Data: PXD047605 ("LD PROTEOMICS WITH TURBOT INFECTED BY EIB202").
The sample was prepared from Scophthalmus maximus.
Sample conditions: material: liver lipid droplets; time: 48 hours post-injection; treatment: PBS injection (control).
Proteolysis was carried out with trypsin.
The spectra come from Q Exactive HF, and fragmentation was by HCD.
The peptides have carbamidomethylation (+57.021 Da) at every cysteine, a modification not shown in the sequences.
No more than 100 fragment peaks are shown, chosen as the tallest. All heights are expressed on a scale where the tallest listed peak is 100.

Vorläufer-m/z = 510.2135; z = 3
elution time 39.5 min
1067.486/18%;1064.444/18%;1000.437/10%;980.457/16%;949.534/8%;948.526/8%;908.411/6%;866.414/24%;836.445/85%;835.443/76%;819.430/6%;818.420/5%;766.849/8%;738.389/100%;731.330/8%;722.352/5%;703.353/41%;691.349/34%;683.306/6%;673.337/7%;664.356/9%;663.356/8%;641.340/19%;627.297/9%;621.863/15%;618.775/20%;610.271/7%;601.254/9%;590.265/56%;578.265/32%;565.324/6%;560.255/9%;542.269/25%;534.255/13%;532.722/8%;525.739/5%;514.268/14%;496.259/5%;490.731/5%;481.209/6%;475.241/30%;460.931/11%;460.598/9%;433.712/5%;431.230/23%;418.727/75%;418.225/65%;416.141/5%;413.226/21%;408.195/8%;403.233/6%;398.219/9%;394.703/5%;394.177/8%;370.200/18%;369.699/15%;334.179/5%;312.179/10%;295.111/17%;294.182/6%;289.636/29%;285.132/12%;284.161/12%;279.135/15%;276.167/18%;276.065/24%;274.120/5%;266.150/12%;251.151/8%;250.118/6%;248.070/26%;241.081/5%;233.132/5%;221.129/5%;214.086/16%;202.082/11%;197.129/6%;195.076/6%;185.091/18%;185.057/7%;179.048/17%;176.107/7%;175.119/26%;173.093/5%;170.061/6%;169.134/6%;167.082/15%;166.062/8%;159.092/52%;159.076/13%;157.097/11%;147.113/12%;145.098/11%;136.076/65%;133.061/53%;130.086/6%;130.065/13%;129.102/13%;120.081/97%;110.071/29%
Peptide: N[Deamidated]CWSNYLDYHR
P(correct): 99%
Mods: deamidation on N1
Formula: C67H89N19O21S
Theoretical neutral mass: 1527.6201 Da
Cleavages seen: 9 of 10
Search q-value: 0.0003
Protein match: Cytochrome c oxidase subunit (LOC118287378, A0A2U9CP18)
Residues: 29-39
Organism: Scophthalmus maximus
Measured neutral mass: 1527.619 Da
Fragment assignments:
ion	m/z
imm(H)	110.071
imm(Y)	136.076
imm(W)	159.092
y1	175.119
a2	248.070
b2	276.065
y2	312.179
y6(2+)	433.712
y3	475.241
y7(2+)	490.731
y8-NH3(2+)	525.739
y8(2+)	534.255
y4	590.265
y9-NH3(2+)	618.775
y9(2+)	627.297
y5	703.353
y6	866.414
y7	980.457
y8	1067.486